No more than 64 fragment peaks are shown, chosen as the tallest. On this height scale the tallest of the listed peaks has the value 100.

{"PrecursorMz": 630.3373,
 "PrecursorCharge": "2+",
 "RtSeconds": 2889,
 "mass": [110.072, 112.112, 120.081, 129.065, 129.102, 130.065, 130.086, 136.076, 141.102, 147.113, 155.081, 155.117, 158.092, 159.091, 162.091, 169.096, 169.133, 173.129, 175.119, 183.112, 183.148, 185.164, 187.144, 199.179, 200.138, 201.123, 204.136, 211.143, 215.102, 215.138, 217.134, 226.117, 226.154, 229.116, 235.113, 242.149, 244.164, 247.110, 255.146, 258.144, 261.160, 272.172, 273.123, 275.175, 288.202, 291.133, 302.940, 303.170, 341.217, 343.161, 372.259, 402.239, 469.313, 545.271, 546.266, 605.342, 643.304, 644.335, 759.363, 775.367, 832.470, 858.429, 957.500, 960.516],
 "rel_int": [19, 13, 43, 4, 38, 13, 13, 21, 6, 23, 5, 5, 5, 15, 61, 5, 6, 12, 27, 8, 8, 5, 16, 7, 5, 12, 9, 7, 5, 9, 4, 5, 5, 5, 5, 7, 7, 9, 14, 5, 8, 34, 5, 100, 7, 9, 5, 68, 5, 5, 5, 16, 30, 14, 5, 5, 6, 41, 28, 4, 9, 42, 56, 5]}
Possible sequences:
1) [+26.0157]-IYVVDVGSEPR, probability 85%
2) something unlisted, probability 15%
Monoisotopic mass: 1258.6558 Da
Backbone bonds with an ion: 7 of 10
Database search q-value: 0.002
Residues the ladder does not order: I1-Y2, G7-E9
Labelled peaks: 112.112 a1, 136.076 Y immonium, 158.092 y1-NH3, 175.119 y1, 215.102 int. VD, 255.146 y2-NH3, 272.172 y2, 275.175 a2, 303.170 b2, 402.239 b3, 545.271 y5, 644.335 y6, 759.363 y7, 858.429 y8, 957.500 y9

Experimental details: The sample was taken from Homo sapiens. Sample conditions: extract: 3-10 kDa ultrafiltration fraction. The digest was prepared with trypsin. Measured on Orbitrap Fusion Lumos (HCD).